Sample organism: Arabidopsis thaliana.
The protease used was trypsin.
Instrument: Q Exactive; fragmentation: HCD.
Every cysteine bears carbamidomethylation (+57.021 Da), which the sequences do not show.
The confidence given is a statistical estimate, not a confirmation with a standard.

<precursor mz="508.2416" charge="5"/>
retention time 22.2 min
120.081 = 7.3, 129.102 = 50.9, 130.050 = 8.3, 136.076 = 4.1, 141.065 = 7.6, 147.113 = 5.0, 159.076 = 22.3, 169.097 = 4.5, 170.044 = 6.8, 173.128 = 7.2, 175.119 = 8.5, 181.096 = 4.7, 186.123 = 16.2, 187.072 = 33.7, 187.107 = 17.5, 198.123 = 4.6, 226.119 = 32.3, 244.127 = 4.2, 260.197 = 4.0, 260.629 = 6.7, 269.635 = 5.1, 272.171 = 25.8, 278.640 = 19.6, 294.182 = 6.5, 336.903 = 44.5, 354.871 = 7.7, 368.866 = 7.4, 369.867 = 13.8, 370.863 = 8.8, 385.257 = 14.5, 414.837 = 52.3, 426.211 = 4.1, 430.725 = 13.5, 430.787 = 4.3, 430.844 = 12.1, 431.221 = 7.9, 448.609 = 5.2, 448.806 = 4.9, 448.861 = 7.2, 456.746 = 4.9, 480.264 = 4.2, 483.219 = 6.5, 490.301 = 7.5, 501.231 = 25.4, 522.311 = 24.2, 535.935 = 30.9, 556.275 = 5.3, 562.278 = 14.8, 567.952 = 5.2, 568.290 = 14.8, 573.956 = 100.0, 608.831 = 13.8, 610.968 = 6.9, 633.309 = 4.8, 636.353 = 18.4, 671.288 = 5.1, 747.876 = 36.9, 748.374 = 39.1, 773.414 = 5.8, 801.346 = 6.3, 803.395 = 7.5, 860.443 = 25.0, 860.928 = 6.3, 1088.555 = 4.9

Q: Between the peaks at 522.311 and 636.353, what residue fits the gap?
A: Gap 114.042: asparagine (N), residue mass 114.043.

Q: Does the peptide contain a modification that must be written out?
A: Negative.

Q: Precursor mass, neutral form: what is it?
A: Taking the proton mass 1.00728 off the m/z and then multiplying by 5 gives 2536.172 Da.

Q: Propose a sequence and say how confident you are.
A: GKGEEMGEPQYDKEVSHNHLPR (prob. 99%)

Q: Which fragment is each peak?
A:
573.956 → y(14)^3
748.374 → y(12)^2+i
747.876 → y(12)^2
187.072 → internal GE
226.119 → b(3)-NH3
272.171 → y(2)
501.231 → b(5)
860.443 → y(7)
522.311 → y(4)
159.076 → internal GE-CO
636.353 → y(5)
187.107 → internal VS
186.123 → b(2)
385.257 → y(3)
608.831 → y(10)^2
430.725 → y(7)^2
175.119 → y(1)
803.395 → y(13)-NH3^2
483.219 → b(5)-H2O
773.414 → y(6)
671.288 → b(7)-H2O
1088.555 → y(9)
169.097 → b(2)-NH3
480.264 → y(8)^2
244.127 → internal DK
136.076 → Y immonium

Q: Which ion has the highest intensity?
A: The ion observed at m/z 573.956 is y(14)^3. It represents the last 14 residues (PQYDKEVSHNHLPR), charge 3+.

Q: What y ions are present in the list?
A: y1, y2, y3, y4, y5, y6, y7, y8, y9, y10, y12 and y14.

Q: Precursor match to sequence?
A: Using the theoretical m/z of 508.2426, one obtains an error of -1.9 ppm.